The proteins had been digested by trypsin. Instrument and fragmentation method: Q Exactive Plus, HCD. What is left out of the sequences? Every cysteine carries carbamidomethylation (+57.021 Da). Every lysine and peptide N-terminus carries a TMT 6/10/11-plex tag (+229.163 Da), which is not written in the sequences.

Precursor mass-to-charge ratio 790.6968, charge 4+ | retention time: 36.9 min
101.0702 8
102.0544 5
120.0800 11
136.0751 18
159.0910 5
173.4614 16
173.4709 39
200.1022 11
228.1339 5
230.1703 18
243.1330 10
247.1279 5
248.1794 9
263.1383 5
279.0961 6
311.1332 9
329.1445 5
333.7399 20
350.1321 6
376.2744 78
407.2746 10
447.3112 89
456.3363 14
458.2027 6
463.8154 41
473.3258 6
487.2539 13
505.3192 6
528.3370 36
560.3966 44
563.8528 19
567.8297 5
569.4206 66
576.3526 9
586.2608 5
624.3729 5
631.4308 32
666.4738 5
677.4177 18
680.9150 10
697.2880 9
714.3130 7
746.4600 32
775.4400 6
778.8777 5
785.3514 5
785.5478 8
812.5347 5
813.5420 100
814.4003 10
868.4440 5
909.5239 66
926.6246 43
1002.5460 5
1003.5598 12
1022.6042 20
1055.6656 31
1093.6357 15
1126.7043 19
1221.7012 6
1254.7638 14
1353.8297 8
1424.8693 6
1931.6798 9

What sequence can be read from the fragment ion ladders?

In neutral form, the 4+ precursor at m/z 790.6968 has a mass of 3158.758 Da.

y series, reading in from the C-terminus, initial value water plus a proton (19.018):
y1 376.2744: +357.2566 = K(+229.16)
y2 447.3112: +71.0368 = A
y3 560.3966: +113.0854 = L/I
y4 631.4308: +71.0342 = A
y5 746.4600: +115.0292 = perhaps D
y6 909.5239: +163.0639 = Y
y7 1022.6042: +113.0803 = L/I
y8 1093.6357: +71.0315 = A
y9 1221.7012: +128.0655 = Q
Going from the last y ion to the whole peptide (MH+): 1938.06 = an unread stretch

b ladder, read from the N-terminal end, beginning with a proton (1.007):
b2 456.3363: +455.3290 = perhaps L/I + L/I, after taking off the terminal +229.16
b3 569.4206: +113.0843 = L/I
b4 666.4738: +97.0532 = P
b5 813.5420: +147.0682 = F
b6 926.6246: +113.0826 = L/I
b7 1055.6656: +129.0410 = E
b8 1126.7043: +71.0387 = A
b9 1254.7638: +128.0595 = Q
b10 1353.8297: +99.0659 = V
b11 1424.8693: +71.0396 = A

b 1424.8693 plus y 1221.7012 differs from the neutral mass plus two protons by 514.20 = an unread stretch

These steps get as far as [455.3290 Da]LPFLEAQVA[514.20 Da]QALY[115.0292 Da]ALAK, leaving the gaps open. Mass does not tell L from I, so L stands for either.

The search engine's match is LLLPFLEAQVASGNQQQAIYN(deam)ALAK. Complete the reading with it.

455.3290: (tmt)-LL, 455.331 by calculation
514.20: SGNQQ, 514.214 by calculation
115.0292: N(deam), 115.027 by calculation
Calculated mass 3158.775 Da; observed 3158.758 Da.

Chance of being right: 0.99
Ions assigned: 101.07 (immonium Q), 102.05 (immonium E), 120.08 (immonium F), 136.08 (immonium Y), 200.10 (int. AQ), 228.13 (int. QV), 230.17 (tag ion), 243.13 (int. LE), 279.10 (int. YN(deam)), 311.13 (int. EAQ-H2O), 329.14 (int. EAQ), 350.13 (int. YN(deam)A), 376.27 (y1), 447.31 (y2), 456.34 (b2), 487.25 (int. PFLE), 560.40 (y3), 569.42 (b3), 631.43 (y4), 666.47 (b4), 746.46 (y5), 785.55 (a5), 813.54 (b5), 909.52 (y6), 926.62 (b6), 1022.60 (y7), 1055.67 (b7), 1093.64 (y8), 1126.70 (b8), 1221.70 (y9), 1254.76 (b9), 1353.83 (b10), 1424.87 (b11)